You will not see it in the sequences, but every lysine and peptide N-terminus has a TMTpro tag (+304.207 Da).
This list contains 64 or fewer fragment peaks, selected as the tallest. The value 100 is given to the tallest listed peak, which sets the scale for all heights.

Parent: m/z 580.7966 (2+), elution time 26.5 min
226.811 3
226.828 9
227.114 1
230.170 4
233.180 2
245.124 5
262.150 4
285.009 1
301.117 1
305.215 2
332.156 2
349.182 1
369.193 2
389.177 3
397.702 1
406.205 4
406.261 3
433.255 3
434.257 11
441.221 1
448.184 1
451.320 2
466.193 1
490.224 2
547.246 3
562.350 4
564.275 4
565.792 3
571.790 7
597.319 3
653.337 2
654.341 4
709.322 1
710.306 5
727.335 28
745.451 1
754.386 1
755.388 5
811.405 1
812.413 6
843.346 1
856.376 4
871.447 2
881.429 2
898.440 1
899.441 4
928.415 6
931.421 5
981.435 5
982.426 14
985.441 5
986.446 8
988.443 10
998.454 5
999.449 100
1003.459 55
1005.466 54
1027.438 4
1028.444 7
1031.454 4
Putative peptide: EYGTGSSR
Probability correct: 99%
Modifications: only the fixed ones
Formula: C42[13C]7H78N12[15N]2O18
Calculated mass: 1159.5794 Da
Precursor mass error: -0.7 ppm
Intensity explained: 25%
Backbone bonds with an ion: 6 of 7
Taxon: Bdellovibrio bacteriovorus
Stretches of unproven order: S7-R8
Annotation:
| m/z | ion |
|---|---|
| 262.150 | y2+ |
| 349.182 | y3+ |
| 406.205 | y4+ |
| 564.275 | y6+ |
| 727.335 | y7+ |
| 434.257 | b1+ |
| 597.319 | b2+ |
| 654.341 | b3+ |
| 755.388 | b4+ |
| 812.413 | b5+ |
| 899.441 | b6+ |
| 245.124 | y2-NH3+ |
| 332.156 | y3-NH3+ |
| 389.177 | y4-NH3+ |
| 490.224 | y5-NH3+ |
| 547.246 | y6-NH3+ |
| 709.322 | y7-H2O+ |
| 710.306 | y7-NH3+ |
| 881.429 | b6-H2O+ |
| 406.261 | a1+ |
| 871.447 | a6+ |
| 571.790 | prec-H2O++ |
| 305.215 | tag ion |

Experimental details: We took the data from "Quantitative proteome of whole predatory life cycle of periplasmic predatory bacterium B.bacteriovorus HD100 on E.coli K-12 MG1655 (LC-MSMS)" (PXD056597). The biological source of the sample is Bdellovibrio bacteriovorus HD100. The sample: strain: HD100 and K-12 MG1655; material: cell pellet; genotype: wild type; medium: Ca/HEPES buffer. Cleavage enzyme: trypsin. MS instrument: Orbitrap Fusion Lumos.